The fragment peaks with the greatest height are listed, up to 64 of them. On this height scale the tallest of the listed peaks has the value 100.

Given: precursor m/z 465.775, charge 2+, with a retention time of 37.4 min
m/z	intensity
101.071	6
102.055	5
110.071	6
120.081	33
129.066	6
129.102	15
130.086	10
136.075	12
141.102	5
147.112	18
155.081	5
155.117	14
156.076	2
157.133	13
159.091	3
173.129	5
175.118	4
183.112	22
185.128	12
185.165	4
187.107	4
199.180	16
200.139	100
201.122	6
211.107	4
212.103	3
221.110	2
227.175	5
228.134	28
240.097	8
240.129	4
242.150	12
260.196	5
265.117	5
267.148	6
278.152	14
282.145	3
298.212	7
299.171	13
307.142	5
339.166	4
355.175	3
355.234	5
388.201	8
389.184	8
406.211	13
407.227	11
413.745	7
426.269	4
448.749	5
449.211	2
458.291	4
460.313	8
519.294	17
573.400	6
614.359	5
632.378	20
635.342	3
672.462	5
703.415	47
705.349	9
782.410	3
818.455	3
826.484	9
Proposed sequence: NLALLQMK (prob. 0.99)
Chemical formula: C41H75N11O11S
Theoretical neutral mass: 929.5368 Da
Matched intensity: 61%
Bond coverage: 6 of 7
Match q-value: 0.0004
Matched peaks:
101.071	6	immonium Q
102.055	5	n/a
110.071	6	n/a
120.081	33	n/a
129.066	6	n/a
129.102	15	y1-H2O
130.086	10	y1-NH3
136.075	12	n/a
141.102	5	n/a
147.112	18	y1
155.081	5	n/a
155.117	14	n/a
156.076	2	n/a
157.133	13	internal LA-CO
159.091	3	n/a
173.129	5	n/a
175.118	4	n/a
183.112	22	n/a
185.128	12	internal LA
185.165	4	n/a
187.107	4	n/a
199.180	16	internal LL-CO
200.139	100	a2
201.122	6	n/a
211.107	4	b2-NH3
212.103	3	n/a
221.110	2	n/a
227.175	5	internal LL
228.134	28	b2
240.097	8	n/a
240.129	4	n/a
242.150	12	internal LQ
260.196	5	n/a
265.117	5	n/a
267.148	6	n/a
278.152	14	y2
282.145	3	b3-NH3
298.212	7	internal LAL
299.171	13	b3
307.142	5	n/a
339.166	4	n/a
355.175	3	n/a
355.234	5	internal LLQ
388.201	8	y3-H2O
389.184	8	y3-NH3
406.211	13	y3
407.227	11	n/a
413.745	7	n/a
426.269	4	internal ALLQ
448.749	5	n/a
449.211	2	n/a
458.291	4	n/a
460.313	8	n/a
519.294	17	y4
573.400	6	n/a
614.359	5	n/a
632.378	20	y5
635.342	3	n/a
672.462	5	n/a
703.415	47	y6
705.349	9	n/a
782.410	3	n/a
818.455	3	n/a
826.484	9	n/a

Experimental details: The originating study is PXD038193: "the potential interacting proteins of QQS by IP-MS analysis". The sample was prepared from Arabidopsis thaliana. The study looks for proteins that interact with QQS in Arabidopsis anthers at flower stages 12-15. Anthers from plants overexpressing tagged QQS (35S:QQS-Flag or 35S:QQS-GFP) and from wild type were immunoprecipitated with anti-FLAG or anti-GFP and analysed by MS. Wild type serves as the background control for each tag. The sample: material: anthers; time: flower stage 12-15; genotype: QQS overexpression (35S:QQS-GFP); extract: anti-GFP immunoprecipitation. Digestion protease: trypsin. These are HCD spectra acquired on LTQ.